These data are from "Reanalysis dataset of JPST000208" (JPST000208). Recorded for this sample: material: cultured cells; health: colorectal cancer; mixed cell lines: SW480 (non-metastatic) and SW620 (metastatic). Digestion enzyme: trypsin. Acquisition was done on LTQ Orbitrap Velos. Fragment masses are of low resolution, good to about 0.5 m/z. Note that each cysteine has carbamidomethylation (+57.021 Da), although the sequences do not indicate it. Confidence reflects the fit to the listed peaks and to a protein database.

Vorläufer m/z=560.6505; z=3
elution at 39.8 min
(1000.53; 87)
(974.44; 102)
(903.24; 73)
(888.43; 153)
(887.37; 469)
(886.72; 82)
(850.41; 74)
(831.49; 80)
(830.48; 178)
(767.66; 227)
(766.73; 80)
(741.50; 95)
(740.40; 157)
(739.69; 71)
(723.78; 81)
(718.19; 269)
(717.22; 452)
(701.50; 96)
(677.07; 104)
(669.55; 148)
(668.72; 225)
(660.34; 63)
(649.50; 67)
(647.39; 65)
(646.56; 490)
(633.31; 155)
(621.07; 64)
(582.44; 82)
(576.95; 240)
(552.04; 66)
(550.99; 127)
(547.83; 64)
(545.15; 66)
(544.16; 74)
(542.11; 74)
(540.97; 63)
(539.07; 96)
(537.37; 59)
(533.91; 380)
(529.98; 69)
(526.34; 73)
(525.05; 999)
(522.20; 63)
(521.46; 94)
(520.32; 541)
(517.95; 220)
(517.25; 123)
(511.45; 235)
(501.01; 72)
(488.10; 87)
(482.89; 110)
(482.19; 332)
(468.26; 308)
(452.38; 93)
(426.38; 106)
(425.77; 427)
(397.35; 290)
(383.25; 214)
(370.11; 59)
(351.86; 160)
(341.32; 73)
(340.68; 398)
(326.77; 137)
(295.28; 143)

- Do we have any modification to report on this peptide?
  None to report.

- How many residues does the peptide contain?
  14 residues in total.

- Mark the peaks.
  340.68 b5 2+, 383.25 b3, 397.35 b6 2+, 425.77 b7 2+, 482.19 b8 2+, 501.01 y9 2+, 517.25 y4, 517.95 b9 2+, 520.32 b4, 521.46 b4 M+1, 582.44 b10 2+, 646.56 y5 or b11 2+, 649.50 y11 2+, 717.22 y6, 718.19 y6 M+1, 767.66 b13 2+, 830.48 y7, 831.49 y7 M+1, 850.41 b7, 887.37 y8, 888.43 y8 M+1, 1000.53 y9

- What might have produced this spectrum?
  RILHCLGLAEEIQK (very high, 99%)

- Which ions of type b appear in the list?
  b3, b4, b5, b6, b7, b8, b9, b10 and b13.